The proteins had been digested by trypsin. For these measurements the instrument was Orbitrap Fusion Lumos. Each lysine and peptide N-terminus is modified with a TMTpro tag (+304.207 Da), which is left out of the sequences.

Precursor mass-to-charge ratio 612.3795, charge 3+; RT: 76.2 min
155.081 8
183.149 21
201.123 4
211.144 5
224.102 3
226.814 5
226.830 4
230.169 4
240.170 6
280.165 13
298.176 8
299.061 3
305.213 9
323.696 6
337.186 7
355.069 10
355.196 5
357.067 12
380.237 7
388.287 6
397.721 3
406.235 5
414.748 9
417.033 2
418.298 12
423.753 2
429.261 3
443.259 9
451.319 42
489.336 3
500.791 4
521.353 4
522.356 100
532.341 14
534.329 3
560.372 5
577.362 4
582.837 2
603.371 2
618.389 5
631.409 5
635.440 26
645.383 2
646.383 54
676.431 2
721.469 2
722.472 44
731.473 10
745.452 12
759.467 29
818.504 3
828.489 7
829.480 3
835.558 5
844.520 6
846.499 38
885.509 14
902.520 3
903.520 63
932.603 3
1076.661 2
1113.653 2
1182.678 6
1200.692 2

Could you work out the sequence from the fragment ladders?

Precursor at m/z 612.3795 and 3+, hence neutral mass 1834.117 Da.

y series, C-terminal end first, starting from the mass of water plus a proton (19.018):
y1 451.319: +432.301 = K(+304.21)
y2 522.356: +71.037 = A
y3 635.440: +113.084 = L/I
y4 722.472: +87.032 = S
y5 835.558: +113.086 = L/I
y6 932.603: +97.045 = P
y8 1076.661: +144.058 = a mass that would fit G + S
Spacing between the final y ion and MH+: 758.46 = a gap of unknown composition

Beginning at a proton (1.007), read the b ions from the N-terminus:
b1 418.298: +417.291 = L/I with the terminal +304.21
b2 532.341: +114.043 = N
b3 646.383: +114.042 = N
b4 759.467: +113.084 = L/I
b5 846.499: +87.032 = S
b6 903.520: +57.021 = G
b8 1113.653: +210.133 = a mass that would fit L/I + P
b9 1200.692: +87.039 = S
Difference between MH+ less water and the last b ion: 616.42 = a gap of unknown composition

Answer: the peptide is LNNLSGPISIAK, with calculated mass 1834.117 Da. Caveat: nothing in these steps tells L from I.

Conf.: secure, 99%
Labelled peaks: 155.08 GP internal, 183.15 PI-CO internal, 201.12 LS internal, 211.14 PI internal, 280.17 PIS-H2O internal, 298.18 PIS internal, 305.21 intact tag, 355.20 LSGP internal, 418.30 b1, 451.32 y1, 522.36 y2, 532.34 b2, 618.39 a3, 635.44 y3, 646.38 b3, 722.47 y4, 731.47 a4, 759.47 b4, 818.50 a5, 828.49 b5-H2O, 829.48 b5-NH3, 835.56 y5, 846.50 b5, 885.51 b6-H2O, 903.52 b6, 932.60 y6, 1076.66 y8, 1113.65 b8, 1182.68 b9-H2O, 1200.69 b9